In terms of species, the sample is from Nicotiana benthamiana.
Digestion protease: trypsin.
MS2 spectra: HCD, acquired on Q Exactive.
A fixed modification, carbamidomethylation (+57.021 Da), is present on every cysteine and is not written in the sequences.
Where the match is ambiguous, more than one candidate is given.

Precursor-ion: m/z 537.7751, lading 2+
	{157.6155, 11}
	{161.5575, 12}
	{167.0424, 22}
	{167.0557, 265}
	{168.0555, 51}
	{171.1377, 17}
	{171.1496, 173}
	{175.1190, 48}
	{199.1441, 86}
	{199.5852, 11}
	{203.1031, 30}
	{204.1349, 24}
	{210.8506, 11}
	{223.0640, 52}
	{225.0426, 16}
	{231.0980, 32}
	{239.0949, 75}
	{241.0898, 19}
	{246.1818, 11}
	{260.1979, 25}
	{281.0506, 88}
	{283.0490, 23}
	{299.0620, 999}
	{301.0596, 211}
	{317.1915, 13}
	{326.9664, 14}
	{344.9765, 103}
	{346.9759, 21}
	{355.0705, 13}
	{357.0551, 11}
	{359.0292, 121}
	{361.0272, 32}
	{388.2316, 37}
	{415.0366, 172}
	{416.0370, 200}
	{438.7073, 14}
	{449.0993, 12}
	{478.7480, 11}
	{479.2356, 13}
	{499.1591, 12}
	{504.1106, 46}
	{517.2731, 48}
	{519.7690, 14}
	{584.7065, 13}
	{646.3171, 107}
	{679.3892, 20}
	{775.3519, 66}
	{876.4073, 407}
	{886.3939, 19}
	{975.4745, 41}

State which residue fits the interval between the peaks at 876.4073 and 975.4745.
The residue mass of valine (V) is 99.0684, which matches the gap of 99.0672.

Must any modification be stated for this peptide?
No reportable modification.

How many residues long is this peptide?
The peptide is 10 residues long.

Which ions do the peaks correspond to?
876.4073 (y8) | 171.1496 (a2) | 646.3171 (y6) | 199.1441 (b2) | 775.3519 (y7) | 517.2731 (y5) | 175.1190 (y1) | 975.4745 (y9) | 388.2316 (y4) | 438.7073 (y8 2+) | 317.1915 (y3) | 479.2356 (y9-H2O 2+)

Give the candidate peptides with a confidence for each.
VVTEEEAAAR - 0.99